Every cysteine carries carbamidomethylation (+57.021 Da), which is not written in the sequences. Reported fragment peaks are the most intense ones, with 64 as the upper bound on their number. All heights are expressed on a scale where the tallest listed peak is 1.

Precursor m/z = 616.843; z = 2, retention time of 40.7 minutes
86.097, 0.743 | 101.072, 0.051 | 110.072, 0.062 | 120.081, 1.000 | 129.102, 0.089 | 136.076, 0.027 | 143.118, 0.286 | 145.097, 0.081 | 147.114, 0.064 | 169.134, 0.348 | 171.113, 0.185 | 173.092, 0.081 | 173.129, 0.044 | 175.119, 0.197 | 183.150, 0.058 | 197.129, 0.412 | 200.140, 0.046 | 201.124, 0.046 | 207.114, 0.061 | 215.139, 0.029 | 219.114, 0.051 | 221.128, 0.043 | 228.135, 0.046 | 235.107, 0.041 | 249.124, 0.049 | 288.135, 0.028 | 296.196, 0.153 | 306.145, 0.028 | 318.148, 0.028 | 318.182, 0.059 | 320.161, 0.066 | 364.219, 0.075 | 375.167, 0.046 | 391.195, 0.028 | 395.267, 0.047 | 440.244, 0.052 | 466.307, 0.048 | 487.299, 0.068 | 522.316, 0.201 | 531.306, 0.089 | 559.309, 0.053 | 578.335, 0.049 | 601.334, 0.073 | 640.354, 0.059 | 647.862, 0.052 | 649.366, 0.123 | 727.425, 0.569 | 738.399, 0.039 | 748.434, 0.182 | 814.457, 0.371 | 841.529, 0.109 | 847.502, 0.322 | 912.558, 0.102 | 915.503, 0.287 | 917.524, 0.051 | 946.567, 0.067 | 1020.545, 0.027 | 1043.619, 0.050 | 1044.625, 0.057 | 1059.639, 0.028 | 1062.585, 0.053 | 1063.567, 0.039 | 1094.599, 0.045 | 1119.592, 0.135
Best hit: LGFTSPVWAVR
Match confidence: secure
Chemical formula: C59H89N15O14 | Protein: tRNA (32-2'-O)-methyltransferase regulator THADA (THADA, Q6YHU6) | Residues: 1240-1250 | Species: Homo sapiens | Observed mass: 1231.671 Da
Assignments: 86.097 = L/I immonium, 120.081 = F immonium, 143.118 = a(2)+, 169.134 = PV-CO internal, 171.113 = b(2)+, 175.119 = y(1)+, 197.129 = PV internal, 221.128 = FT-CO internal, 249.124 = FT internal, 288.135 = GFT-H2O internal, 306.145 = GFT internal, 318.182 = b(3)+, 364.219 = y(6)++, 531.306 = y(4)+, 727.425 = y(6)+, 814.457 = y(7)+, 915.503 = y(8)+, 1062.585 = y(9)+, 1119.592 = y(10)+

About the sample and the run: The sample was obtained from Homo sapiens. The method of fragmentation was HCD.